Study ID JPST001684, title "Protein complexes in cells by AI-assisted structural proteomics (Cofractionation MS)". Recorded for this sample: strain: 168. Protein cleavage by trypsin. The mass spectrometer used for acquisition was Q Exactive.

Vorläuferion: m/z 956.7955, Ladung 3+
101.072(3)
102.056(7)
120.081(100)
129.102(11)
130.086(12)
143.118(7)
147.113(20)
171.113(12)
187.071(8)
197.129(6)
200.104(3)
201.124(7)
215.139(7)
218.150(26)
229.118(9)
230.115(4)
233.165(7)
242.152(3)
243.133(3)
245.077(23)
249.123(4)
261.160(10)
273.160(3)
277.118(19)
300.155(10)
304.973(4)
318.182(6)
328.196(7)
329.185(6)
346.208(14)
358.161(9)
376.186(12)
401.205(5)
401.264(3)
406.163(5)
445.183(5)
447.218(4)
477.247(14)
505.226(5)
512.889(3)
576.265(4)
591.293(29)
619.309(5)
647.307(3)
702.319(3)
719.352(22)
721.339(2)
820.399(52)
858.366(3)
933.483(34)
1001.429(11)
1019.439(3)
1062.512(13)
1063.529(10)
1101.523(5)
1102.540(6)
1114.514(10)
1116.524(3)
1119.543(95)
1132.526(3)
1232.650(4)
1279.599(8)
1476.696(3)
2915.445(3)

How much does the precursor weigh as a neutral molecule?
First m/z − 1.00728, then × 3: 2867.365 Da.

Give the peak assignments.
147.113: y1, 218.150: y2, 346.208: y3, 477.247: y4, 591.293: y5, 719.352: y6, 820.399: y7, 933.483: y8, 1062.512: y9, 1119.543: y10, 1476.696: y13, 171.113: b2, 318.182: b3, 447.218: b4, 576.265: b5, 647.307: b6, 1019.439: b10, 1132.526: b11, 1279.599: b12, 129.102: y1-18, 130.086: y1-17, 201.124: y2-17, 328.196: y3-18, 329.185: y3-17, 702.319: y6-17, 1101.523: y10-18, 858.366: b8-17, 1001.429: b10-18, 1114.514: b11-18, 143.118: a2, 619.309: a6, 187.071: int(GE), 197.129: int(LT-18), 200.104: int(QA), 215.139: int(LT), 229.118: int(LD), 230.115: int(TQ), 233.165: int(LF-28), 243.133: int(EI), 245.077: int(DE), 249.123: int(FE-28), 261.160: int(LF), 277.118: int(FE), 300.155: int(EIG), 358.161: int(LDE), 376.186: int(FLD), 401.205: int(GELT), 406.163: int(FEE), 445.183: int(NMQA), 505.226: int(FLDE), 101.072: imm Q, 102.056: imm E, 120.081: imm F

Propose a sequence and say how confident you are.
GLFEEANNGSIFLDEIGELTQNMQAK (prob. 0.99)

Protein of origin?
Putative sigma L-dependent transcriptional regulator YqiR (yqiR, P54529), residues 455 to 480.

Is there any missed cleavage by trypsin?
The peptide contains none.

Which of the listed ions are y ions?
y1, y2, y3, y4, y5, y6, y7, y8, y9, y10 and y13.

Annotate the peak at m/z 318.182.
What appears at m/z 318.182 is b3, namely the first 3 residues (GLF), charge 1+.